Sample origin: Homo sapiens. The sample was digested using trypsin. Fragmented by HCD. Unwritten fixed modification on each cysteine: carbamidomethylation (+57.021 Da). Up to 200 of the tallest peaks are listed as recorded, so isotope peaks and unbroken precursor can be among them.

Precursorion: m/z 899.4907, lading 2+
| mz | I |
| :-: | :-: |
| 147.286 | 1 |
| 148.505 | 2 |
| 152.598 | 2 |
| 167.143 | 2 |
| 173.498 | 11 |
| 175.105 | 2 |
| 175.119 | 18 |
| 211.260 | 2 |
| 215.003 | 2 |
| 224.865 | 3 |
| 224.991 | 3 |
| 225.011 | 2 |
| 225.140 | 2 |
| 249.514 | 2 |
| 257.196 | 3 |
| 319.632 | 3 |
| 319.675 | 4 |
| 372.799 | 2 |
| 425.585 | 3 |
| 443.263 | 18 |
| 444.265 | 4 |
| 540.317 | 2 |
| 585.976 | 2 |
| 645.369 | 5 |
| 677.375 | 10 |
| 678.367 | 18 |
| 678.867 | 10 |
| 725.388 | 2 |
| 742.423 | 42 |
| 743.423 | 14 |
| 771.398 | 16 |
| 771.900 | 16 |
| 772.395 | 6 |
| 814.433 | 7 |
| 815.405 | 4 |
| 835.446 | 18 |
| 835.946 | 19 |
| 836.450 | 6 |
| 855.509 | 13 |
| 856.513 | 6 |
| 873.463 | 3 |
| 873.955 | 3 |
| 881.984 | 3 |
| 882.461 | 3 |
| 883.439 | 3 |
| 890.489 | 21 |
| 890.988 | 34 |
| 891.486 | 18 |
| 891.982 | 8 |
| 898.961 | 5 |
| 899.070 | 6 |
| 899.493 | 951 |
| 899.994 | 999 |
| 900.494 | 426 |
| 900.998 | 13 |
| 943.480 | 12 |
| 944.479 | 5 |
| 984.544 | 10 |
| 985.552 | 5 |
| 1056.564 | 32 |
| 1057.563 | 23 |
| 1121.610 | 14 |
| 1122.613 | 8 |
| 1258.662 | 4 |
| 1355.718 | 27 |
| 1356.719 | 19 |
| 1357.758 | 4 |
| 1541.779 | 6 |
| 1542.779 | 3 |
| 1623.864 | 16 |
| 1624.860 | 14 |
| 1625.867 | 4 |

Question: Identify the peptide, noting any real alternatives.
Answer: KKGEPHHELPPGSTKR
How sure: 0.99

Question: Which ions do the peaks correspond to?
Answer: 175.12 y1, 257.20 b2, 443.26 b4, 444.27 b4 isotope, 540.32 b5, 645.37 y6, 677.38 b6, 678.37 y12++, 678.87 y12++ isotope, 725.39 y7-NH3, 742.42 y7, 743.42 y7 isotope, 771.40 y14++, 771.90 y14++ isotope, 772.40 y14++ 2nd isotope, 814.43 b7, 835.45 y15++, 835.95 y15++ isotope, 836.45 y15++ 2nd isotope, 855.51 y8, 856.51 y8 isotope, 890.49 p-H2O++, 890.99 p-NH3++, 891.49 p-NH3++ isotope, 891.98 p-NH3++ 2nd isotope, 899.49 p++, 899.99 p++ isotope, 900.49 p++ 2nd isotope, 901.00 p++ 3rd isotope, 943.48 b8, 944.48 b8 isotope, 984.54 y9, 985.55 y9 isotope, 1056.56 b9, 1057.56 b9 isotope, 1121.61 y10, 1122.61 y10 isotope, 1258.66 y11, 1355.72 y12, 1356.72 y12 isotope, 1541.78 y14, 1542.78 y14 isotope, 1623.86 b15, 1624.86 b15 isotope, 1625.87 b15 2nd isotope

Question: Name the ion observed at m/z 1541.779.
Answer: The m/z 1541.779 peak is y14, meaning the last 14 residues (GEPHHELPPGSTKR), charge 1+.

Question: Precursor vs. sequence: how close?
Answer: The calculated m/z comes out at 899.4896, for an error of +1.3 ppm.

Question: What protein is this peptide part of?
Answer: Cellular tumor antigen p53 (TP53, P04637), residues 291 to 306.

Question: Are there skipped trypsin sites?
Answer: 3, on the C-terminal side of K1, K2 and K15.